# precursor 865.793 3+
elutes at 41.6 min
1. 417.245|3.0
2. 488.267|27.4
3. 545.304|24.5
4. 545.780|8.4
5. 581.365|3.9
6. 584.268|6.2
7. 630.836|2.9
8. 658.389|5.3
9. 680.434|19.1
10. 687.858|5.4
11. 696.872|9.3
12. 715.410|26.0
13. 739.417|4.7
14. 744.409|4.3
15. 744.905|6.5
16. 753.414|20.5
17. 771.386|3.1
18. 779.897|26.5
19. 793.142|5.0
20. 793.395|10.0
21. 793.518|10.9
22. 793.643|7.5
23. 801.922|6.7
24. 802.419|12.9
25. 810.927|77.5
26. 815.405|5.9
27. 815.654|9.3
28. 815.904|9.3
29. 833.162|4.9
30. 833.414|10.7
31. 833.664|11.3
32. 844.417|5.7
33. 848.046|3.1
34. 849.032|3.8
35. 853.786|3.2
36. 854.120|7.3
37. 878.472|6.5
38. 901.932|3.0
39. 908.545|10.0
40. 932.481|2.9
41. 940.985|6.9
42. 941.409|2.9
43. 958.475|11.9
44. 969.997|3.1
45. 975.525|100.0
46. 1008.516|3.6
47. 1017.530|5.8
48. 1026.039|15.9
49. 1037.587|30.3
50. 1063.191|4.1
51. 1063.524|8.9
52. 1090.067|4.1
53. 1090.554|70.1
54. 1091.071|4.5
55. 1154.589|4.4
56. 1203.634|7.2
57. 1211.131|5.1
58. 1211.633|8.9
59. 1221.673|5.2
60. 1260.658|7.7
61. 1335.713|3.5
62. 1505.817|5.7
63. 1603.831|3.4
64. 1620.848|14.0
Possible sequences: {"KPEILVLDEPSNGLDPYGIQELR": "very high"}
Precursor neutral mass: 2594.357 Da; Residues whose order the peaks leave open: K1-L5, P10-S11
Peak annotations:
- y3, 417.245
- y4, 545.304
- y5, 658.389
- y6, 715.410
- y7, 878.472
- y8, 975.525
- y8(2+), 488.267
- y9, 1090.554
- y9(2+), 545.780
- y10, 1203.634
- y11, 1260.658
- y11(2+), 630.836
- y12(2+), 687.858
- y14(2+), 779.897
- y15(2+), 844.417
- y16(2+), 901.932
- y17(2+), 958.475
- b5, 581.365
- b6, 680.434
- b7, 793.518
- b8, 908.545
- b9, 1037.587
- b11, 1221.673
- b12, 1335.713
- b13(2+), 696.872
- b14, 1505.817
- b14(2+), 753.414
- b15, 1620.848
- b15(2+), 810.927
- b17(2+), 940.985
- b19(2+), 1026.039
- b20(2+), 1090.067
- b21(2+), 1154.589
- b22(2+), 1211.131
- y14-NH3(2+), 771.386
- b14-H2O(2+), 744.409
- b14-NH3(2+), 744.905
- b15-NH3, 1603.831
- b15-H2O(2+), 801.922
- b15-NH3(2+), 802.419
- b17-NH3(2+), 932.481
- b19-NH3(2+), 1017.530
- int PSNGLD, 584.268
- b22(2+) 13C, 1211.633

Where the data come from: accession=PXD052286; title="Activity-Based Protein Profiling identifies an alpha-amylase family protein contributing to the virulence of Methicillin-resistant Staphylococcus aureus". Organism(s): Staphylococcus aureus. Live cells labelled with biotinylated probes (2 µM) or DMSO, lysed in RIPA, streptavidin enrichment, on-bead trypsin digestion, C18 cleanup; nanoLC C18 60 min gradient, Orbitrap Exploris 480 DDA Top20; Proteome Discoverer 2.5. Conditions of this sample: strain: USA300 JE2; material: cells; medium: tryptic soy agar with 100 mM MgCl2; time: 24 h growth; extract: streptavidin enrichment of probe-labelled proteins. Proteolytic enzyme: trypsin. Fragmentation mode: CID.